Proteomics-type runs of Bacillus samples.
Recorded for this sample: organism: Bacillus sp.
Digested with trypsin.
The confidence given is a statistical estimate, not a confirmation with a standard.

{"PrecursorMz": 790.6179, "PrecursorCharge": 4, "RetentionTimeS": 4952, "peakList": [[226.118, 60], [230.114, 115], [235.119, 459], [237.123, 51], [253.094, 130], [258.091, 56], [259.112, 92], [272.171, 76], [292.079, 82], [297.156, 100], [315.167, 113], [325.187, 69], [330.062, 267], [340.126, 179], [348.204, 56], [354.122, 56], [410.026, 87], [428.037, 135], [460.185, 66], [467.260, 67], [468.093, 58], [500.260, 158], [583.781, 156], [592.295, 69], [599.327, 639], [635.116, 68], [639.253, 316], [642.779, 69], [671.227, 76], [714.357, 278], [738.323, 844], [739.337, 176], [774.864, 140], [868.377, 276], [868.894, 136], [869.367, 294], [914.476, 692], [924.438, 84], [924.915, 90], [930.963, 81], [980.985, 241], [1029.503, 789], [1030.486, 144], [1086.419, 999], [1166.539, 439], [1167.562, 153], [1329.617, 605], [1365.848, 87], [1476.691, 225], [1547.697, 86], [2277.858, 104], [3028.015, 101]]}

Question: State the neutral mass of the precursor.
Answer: M = (m/z − 1.00728) × 4 = 3158.442 Da.

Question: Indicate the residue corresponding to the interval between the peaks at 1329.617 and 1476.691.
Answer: Measured gap 147.074 versus residue mass 147.068: a match to phenylalanine (F).

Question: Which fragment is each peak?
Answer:
- 272.171: y2 +PR
- 500.260: y4 +NN
- 599.327: y5 +V
- 714.357: y6 +D
- 914.476: y8 +SL
- 1029.503: y9 +D
- 1166.539: y10 +H
- 583.781: y10(2+)
- 1329.617: y11 +Y
- 1476.691: y12 +F
- 1547.697: y13 +A
- 980.985: y18(2+)
- 340.126: b3 +DSH
- 639.253: b6 +PMA
- 738.323: b7 +V
- 869.367: b8 +M
- 1086.419: b10 +C(cam)G
- 230.114: int. TGA
- 235.119: int. HP
- 253.094: int. HD
- 292.079: int. MC(cam)

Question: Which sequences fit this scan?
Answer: DSHPMAVMC(cam)GITGALAAFYHDSLDVNNPR (secure, 98%)

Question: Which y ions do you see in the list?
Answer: y2, y4, y5, y6, y8, y9, y10, y11, y12, y13 and y18.

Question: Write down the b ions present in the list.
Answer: b3, b6, b7, b8 and b10.

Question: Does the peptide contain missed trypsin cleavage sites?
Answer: Zero.